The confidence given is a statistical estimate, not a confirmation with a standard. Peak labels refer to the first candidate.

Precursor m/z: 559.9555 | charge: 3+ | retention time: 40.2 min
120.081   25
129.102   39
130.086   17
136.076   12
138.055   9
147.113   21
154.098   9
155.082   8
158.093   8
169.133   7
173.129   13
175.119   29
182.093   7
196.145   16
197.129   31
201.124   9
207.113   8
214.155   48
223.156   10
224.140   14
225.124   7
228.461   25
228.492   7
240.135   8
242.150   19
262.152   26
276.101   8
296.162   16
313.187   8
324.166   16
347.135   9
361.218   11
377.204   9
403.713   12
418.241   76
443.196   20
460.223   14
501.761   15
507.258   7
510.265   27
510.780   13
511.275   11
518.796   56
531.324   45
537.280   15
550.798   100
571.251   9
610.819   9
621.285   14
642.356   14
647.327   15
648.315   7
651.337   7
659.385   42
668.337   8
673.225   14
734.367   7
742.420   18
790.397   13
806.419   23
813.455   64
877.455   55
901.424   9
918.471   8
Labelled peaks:
m/z 129.102: y1-H2O
m/z 130.086: y1-NH3
m/z 147.113: y1
m/z 182.093: b2-H2O
m/z 324.166: b6²⁺
m/z 377.204: y3
m/z 501.761: b9²⁺
m/z 510.265: b5
m/z 537.280: b10²⁺
m/z 647.327: b6
m/z 651.337: b12²⁺
m/z 790.397: y7
m/z 901.424: y8-NH3
Best hit: QAS(-h2o)IQHIQNAIDTEK
Conf.: unlikely, 35%
Runners-up: none
Precursor neutral mass: 1676.845 Da

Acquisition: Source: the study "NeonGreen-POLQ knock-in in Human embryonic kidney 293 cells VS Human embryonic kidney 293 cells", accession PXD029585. The sample was sourced from Homo sapiens. Experimental condition: strain: HEK-293T; material: nuclear extract; extract: mNeonGreen-Trap immunoprecipitation. The peptides come from proteins digested with trypsin. The instrument was Orbitrap Exploris 480, and the fragmentation method was HCD.